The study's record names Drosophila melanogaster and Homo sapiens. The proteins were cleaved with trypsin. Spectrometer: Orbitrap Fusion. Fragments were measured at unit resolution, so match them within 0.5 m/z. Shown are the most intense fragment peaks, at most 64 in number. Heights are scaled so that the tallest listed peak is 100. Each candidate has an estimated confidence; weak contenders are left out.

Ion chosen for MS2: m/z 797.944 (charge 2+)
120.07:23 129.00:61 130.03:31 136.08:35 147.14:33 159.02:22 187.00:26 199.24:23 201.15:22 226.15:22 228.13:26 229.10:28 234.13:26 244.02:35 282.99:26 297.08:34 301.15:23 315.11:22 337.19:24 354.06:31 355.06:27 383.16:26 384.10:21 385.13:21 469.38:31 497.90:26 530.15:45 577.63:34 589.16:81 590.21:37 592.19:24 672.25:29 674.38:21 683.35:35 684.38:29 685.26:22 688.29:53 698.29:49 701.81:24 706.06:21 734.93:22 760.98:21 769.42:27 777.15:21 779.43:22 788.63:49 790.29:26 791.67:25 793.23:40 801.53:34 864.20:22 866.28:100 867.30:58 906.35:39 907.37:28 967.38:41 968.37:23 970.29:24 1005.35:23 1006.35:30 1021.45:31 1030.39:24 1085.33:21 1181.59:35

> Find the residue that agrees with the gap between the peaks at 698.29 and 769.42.
The gap amounts to 71.13; the matching residue is alanine (A) at residue mass 71.04.

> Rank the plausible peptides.
#1 INSVTLTPAPAPAQSK - 99%

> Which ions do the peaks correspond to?
y9 = 866.28, y1-H2O = 129.00, y9 isotope = 867.30, parent-H2O++ = 788.63, y7 = 698.29, y5 = 530.15, y10 = 967.38, y12 = 1181.59, b3-H2O = 297.08, y1 = 147.14, y8 = 769.42, b2 = 228.13, y2 = 234.13, y10 isotope = 968.37, b3 = 315.11, y8++ = 385.13

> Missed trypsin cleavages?
No.

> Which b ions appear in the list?
b2 and b3.

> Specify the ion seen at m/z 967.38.
m/z 967.38: y10, the last 10 residues (TPAPAPAQSK), charge 1+.

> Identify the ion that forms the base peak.
m/z 866.28 is identified as y9, representing the last 9 residues (PAPAPAQSK), charge 1+.